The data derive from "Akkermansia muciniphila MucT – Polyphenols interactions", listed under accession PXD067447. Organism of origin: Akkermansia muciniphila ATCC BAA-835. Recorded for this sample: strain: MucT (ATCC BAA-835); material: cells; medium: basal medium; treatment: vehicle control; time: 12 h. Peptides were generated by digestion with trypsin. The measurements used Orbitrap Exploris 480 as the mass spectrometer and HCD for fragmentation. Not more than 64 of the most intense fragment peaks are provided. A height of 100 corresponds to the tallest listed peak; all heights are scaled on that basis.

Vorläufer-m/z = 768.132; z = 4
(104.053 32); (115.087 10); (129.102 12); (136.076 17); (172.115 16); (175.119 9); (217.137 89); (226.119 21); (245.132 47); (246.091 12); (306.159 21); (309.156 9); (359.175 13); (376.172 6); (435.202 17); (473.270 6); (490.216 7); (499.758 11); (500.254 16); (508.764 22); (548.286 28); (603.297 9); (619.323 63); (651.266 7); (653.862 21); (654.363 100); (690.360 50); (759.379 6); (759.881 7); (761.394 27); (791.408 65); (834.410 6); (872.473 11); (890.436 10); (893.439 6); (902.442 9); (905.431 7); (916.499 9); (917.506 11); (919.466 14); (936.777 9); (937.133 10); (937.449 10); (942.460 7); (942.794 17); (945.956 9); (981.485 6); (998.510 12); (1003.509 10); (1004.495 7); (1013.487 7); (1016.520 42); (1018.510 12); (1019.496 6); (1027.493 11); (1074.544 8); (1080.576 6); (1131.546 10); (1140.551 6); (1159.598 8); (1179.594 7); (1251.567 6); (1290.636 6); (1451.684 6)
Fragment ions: immonium M = 104.05, immonium Y = 136.08, y1 = 175.12, a2 = 217.14, PQ internal = 226.12, b2 = 245.13, MN internal = 246.09, y2 = 306.16, LMN internal = 359.18, b3 = 376.17, y3 = 435.20, b4 = 490.22, y9-H2O++ = 499.76, y9-NH3++ = 500.25, y9++ = 508.76, y4 = 548.29, b5 = 603.30, y5 = 619.32, y6 = 690.36, b13++ = 759.88, y7 = 791.41, y15++ = 890.44, y8-NH3 = 902.44, y8 = 919.47, b16-NH3++ = 937.45, y24+++ = 942.46, y24+++ iso1 = 942.79, b16++ = 945.96, y9-H2O = 998.51, y9 = 1016.52, b17++ = 1027.49, b10 = 1159.60, b11 = 1290.64
Possible identities:
1) MLMNLSINKNMIDKDEYPQTAAIEMR [75%]
2) MLMNISINKNMIDKDEYPQTAAIEMR [20%]
Neutral mass: 3068.499 Da